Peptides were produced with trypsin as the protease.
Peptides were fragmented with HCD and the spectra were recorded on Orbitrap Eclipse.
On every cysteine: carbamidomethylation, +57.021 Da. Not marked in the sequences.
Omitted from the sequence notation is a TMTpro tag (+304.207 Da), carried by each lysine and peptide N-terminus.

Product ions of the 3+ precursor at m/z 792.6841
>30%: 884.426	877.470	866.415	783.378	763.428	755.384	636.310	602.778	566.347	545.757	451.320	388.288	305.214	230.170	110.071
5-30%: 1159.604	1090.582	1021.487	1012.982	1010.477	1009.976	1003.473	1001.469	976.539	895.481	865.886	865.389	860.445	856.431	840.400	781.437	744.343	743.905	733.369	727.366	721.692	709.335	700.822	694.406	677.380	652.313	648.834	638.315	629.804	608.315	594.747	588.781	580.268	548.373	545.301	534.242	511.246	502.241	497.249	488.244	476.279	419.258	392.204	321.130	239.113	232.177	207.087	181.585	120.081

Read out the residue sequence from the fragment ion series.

A neutral mass of 2375.030 Da follows from the precursor at m/z 792.6841 with charge 3+.

For the y series, read from the C-terminus and start from water plus a proton (19.018):
y1 451.320: +432.302 = K(+304.21)
y2 566.347: +115.027 = D
y3 694.406: +128.059 = Q
The gap from the last y ion to the whole peptide (MH+) is 1681.63, which corresponds to a gap of unknown composition

Beginning at a proton (1.007), read the b ions from the N-terminus:
b1 419.258: +418.251 = N with the terminal +304.21
b2 476.279: +57.021 = G
b3 636.310: +160.031 = C(+57.02)
b4 783.378: +147.068 = F
b5 884.426: +101.048 = T
b6 1021.487: +137.061 = H

Joining the ladders at b 1021.487 and y 694.406: 661.15 = a gap of unknown composition

What the steps support is NGCFTH<gap 661.15>QDK; they leave the rest open.

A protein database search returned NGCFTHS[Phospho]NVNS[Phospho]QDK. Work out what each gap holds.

661.15: S[Phospho]NVNS[Phospho], 661.151 by calculation
The whole peptide comes to 2375.026 Da, against 2375.030 measured.

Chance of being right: 0.99
Marked peaks:
  451.320 y1
  884.426 b5
  110.071 imm. H
  636.310 b3
  877.470 y5-H3PO4
  602.778 b8-H3PO4++
  783.378 b4
  305.214 intact tag
  545.757 b7-H3PO4++
  566.347 y2
  763.428 y4-H3PO4
  866.415 b5-H2O
  755.384 a4
  419.258 b1
  120.081 imm. F
  608.315 a3
  694.406 y3
  511.246 b6++
  709.335 b10-H3PO4++
  856.431 a5
  476.279 b2
  652.313 b9-H3PO4++
  1021.487 b6
  1003.473 b6-H2O
  677.380 y3-NH3
  502.241 b6-H2O++
  239.113 internal TH
  976.539 y6-H3PO4
  1090.582 y7-H3PO4
  594.747 b7++